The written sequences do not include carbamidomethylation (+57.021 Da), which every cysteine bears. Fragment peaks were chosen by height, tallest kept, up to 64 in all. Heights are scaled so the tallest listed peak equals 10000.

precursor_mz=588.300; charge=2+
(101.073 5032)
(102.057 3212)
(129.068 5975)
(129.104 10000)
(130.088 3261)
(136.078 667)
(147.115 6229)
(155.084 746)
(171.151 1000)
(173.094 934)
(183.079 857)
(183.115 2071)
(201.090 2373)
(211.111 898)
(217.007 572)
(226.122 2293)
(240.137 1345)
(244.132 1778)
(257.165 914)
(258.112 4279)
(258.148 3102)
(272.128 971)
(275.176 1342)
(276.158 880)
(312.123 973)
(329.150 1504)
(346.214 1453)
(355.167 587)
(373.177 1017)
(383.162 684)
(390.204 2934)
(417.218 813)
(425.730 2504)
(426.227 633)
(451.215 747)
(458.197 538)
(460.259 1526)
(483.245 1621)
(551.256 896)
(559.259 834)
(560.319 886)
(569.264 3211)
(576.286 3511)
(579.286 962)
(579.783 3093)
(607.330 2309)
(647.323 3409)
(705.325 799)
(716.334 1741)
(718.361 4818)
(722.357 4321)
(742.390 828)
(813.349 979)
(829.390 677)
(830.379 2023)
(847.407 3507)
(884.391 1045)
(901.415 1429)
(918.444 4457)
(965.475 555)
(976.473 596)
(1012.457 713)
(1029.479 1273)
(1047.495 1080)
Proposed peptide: [Gln->pyro-Glu]-QVDKDFNAQK
Match probability: 90%
Modified residues: cyclisation to pyroglutamate on the N-terminus | Molecular formula: C51H78N14O18 | Calculated monoisotopic mass: 1174.5619 Da | Taxon: Carnobacterium maltaromaticum
Peak assignments:
101.073: imm Q
129.104: y1-H2O
130.088: y1-NH3
147.115: y1
183.115: a2
211.111: b2
244.132: int(DK)
257.165: y2-H2O
258.148: y2-NH3
275.176: y2
346.214: y3
417.218: y7-NH3^2
425.730: y7^2
451.215: b8^2
460.259: y4
483.245: y8^2
551.256: b5-H2O
569.264: b5
579.286: precursor-H2O^2
579.783: precursor-NH3^2
607.330: y5
705.325: y6-NH3
716.334: b6
722.357: y6
813.349: b7-NH3
830.379: b7
884.391: b8-NH3
901.415: b8
965.475: y8
1012.457: b9-NH3
1029.479: b9
Another precursor seems to contribute: GAEAEAAWNEK (2+, m/z 588.28): b2 129.068, b3 258.112, y2 276.158, b4 329.150, y3 390.204, b5 458.197, y4 576.286, y5 647.323, y6 718.361, y7 847.407, y8 918.444, y9 1047.495

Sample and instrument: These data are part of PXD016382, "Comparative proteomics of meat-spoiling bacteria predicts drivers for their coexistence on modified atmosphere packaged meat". Conditions of this sample: material: bacterial cells; medium: meat simulation medium; time: exponential growth phase. Digest: trypsin. The spectra come from Q Exactive HF-X, and fragmentation was by HCD.